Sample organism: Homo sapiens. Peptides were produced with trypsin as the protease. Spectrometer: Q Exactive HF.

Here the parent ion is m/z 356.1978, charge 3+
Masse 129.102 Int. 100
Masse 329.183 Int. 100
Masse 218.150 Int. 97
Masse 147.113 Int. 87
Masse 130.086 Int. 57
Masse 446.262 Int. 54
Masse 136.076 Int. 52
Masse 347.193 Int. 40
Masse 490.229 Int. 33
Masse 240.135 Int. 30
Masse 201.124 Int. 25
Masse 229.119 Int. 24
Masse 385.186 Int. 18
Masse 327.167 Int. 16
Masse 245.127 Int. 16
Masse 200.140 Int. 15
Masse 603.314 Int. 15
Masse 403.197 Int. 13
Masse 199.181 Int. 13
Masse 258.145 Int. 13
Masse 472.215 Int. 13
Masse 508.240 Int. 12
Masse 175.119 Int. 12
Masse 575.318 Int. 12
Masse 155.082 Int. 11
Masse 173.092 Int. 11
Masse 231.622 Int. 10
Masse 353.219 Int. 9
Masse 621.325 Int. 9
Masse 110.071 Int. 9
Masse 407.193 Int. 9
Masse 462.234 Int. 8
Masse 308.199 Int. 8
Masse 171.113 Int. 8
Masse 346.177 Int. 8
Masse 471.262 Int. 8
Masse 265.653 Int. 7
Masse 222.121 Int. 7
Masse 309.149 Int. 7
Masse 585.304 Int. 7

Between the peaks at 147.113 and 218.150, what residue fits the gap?
The difference is 71.037, which corresponds to alanine (A), residue mass 71.037.

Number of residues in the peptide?
Number of residues: 9.

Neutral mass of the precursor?
1065.572 Da, calculated as (m/z − 1.00728) × 3.

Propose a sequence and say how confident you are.
EKYSLVEAK
Assignment confidence: 99%

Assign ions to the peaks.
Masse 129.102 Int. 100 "y1-H2O"
Masse 329.183 Int. 100 "y3-H2O"
Masse 218.150 Int. 97 "y2"
Masse 147.113 Int. 87 "y1"
Masse 130.086 Int. 57 "y1-NH3"
Masse 446.262 Int. 54 "y4"
Masse 136.076 Int. 52 "Y immonium"
Masse 347.193 Int. 40 "y3"
Masse 490.229 Int. 33 "b4-H2O"
Masse 240.135 Int. 30 "b2-H2O"
Masse 201.124 Int. 25 "y2-NH3"
Masse 229.119 Int. 24 "internal-VE"
Masse 385.186 Int. 18 "?"
Masse 327.167 Int. 16 "?"
Masse 245.127 Int. 16 "?"
Masse 200.140 Int. 15 "y2-H2O"
Masse 603.314 Int. 15 "b5-H2O"
Masse 403.197 Int. 13 "b3-H2O"
Masse 199.181 Int. 13 "?"
Masse 258.145 Int. 13 "b2"
Masse 472.215 Int. 13 "?"
Masse 508.240 Int. 12 "b4"
Masse 175.119 Int. 12 "?"
Masse 575.318 Int. 12 "?"
Masse 155.082 Int. 11 "?"
Masse 173.092 Int. 11 "?"
Masse 231.622 Int. 10 "?"
Masse 353.219 Int. 9 "?"
Masse 621.325 Int. 9 "b5"
Masse 110.071 Int. 9 "?"
Masse 407.193 Int. 9 "?"
Masse 462.234 Int. 8 "?"
Masse 308.199 Int. 8 "?"
Masse 171.113 Int. 8 "?"
Masse 346.177 Int. 8 "?"
Masse 471.262 Int. 8 "?"
Masse 265.653 Int. 7 "?"
Masse 222.121 Int. 7 "?"
Masse 309.149 Int. 7 "?"
Masse 585.304 Int. 7 "?"

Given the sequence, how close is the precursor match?
Theoretical m/z 356.1975; mass error +0.9 ppm.

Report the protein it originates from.
Desmoplakin (DSP, P15924), residues 2027 to 2035.